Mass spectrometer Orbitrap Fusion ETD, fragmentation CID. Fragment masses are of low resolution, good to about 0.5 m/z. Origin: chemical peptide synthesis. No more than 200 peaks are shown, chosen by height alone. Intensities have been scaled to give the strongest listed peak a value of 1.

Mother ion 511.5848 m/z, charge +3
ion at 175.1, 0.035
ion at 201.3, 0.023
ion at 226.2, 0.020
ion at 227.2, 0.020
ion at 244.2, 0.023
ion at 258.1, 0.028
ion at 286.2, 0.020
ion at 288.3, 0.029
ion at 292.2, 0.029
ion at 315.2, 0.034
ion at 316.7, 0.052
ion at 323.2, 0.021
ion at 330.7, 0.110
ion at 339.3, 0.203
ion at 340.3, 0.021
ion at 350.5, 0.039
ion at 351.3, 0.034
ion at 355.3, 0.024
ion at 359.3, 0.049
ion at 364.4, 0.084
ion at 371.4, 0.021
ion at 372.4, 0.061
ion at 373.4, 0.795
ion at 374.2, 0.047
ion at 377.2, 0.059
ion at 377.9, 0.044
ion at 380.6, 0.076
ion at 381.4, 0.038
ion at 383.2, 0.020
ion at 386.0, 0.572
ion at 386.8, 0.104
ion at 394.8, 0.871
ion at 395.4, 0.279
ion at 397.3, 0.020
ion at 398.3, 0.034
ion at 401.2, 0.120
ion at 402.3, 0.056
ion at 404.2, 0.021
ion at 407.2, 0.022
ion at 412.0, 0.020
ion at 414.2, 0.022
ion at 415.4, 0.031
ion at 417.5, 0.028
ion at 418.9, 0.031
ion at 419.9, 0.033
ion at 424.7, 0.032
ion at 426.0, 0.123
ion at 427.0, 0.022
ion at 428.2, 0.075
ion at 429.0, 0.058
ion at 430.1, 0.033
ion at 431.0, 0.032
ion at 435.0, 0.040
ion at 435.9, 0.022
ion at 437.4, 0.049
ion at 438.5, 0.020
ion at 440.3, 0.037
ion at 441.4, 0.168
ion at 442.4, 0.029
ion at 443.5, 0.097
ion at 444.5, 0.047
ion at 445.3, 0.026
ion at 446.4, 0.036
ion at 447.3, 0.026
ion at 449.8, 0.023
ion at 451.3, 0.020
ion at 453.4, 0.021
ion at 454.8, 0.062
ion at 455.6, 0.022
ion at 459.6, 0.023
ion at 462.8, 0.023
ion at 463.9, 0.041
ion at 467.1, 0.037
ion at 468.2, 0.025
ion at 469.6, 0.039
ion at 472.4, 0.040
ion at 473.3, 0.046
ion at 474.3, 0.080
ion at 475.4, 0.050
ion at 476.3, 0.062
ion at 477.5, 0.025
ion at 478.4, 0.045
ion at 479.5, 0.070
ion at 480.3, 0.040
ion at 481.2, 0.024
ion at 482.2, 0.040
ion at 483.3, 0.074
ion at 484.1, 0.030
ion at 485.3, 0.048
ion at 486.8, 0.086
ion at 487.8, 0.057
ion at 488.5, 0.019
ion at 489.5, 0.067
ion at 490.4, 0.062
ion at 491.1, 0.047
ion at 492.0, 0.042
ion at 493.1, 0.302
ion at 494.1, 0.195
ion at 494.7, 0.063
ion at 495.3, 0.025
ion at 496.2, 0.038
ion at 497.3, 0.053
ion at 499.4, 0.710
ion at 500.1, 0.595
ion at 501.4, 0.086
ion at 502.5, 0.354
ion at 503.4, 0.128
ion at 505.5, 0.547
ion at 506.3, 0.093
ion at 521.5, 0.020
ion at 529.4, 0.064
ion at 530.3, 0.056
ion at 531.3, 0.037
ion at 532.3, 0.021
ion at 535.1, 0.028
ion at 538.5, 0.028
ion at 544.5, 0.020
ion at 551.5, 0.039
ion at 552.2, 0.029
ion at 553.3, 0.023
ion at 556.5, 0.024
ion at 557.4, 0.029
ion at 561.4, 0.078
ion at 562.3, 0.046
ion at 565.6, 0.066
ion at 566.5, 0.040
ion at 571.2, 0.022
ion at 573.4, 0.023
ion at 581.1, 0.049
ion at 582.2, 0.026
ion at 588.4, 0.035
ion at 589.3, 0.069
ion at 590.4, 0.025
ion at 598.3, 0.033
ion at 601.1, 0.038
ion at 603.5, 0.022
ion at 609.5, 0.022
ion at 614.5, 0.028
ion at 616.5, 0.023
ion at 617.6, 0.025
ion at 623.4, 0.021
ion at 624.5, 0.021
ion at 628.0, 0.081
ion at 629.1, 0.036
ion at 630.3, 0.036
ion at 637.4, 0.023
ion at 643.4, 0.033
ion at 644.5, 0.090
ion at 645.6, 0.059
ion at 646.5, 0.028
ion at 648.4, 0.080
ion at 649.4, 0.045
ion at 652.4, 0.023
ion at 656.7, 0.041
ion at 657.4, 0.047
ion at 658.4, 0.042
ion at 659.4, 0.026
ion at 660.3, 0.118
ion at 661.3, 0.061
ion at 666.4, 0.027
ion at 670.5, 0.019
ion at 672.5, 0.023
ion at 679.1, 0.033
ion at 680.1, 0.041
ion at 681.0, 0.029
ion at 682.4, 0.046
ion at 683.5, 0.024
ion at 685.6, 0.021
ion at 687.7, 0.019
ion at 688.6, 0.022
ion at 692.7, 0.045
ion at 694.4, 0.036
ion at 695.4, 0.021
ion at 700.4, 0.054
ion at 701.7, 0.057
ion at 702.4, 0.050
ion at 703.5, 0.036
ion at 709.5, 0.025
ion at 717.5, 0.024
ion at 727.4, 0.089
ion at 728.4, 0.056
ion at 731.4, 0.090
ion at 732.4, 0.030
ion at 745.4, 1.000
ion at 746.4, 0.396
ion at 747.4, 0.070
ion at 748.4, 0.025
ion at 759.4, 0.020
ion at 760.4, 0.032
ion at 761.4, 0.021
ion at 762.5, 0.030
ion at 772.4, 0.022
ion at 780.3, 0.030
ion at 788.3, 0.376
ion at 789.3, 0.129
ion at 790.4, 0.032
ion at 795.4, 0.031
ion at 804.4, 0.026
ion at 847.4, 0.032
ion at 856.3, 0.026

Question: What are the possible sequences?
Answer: ASRC[+57.0215]GGAQPSSWLR
Probability: 99%

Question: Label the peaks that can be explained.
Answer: b7++ = 330.7; y6++ = 373.4; b8++ = 394.8; b9++ = 443.5; y3+ = 474.3; b10++ = 486.8; y9++ = 501.4; precursor-H2O+++ = 505.5; b7+ = 660.3; b7+ 13C = 661.3; y6-H2O+ = 727.4; y13++ = 731.4; y6+ = 745.4; y6+ 13C = 746.4; b8+ = 788.3; b8+ 13C = 789.3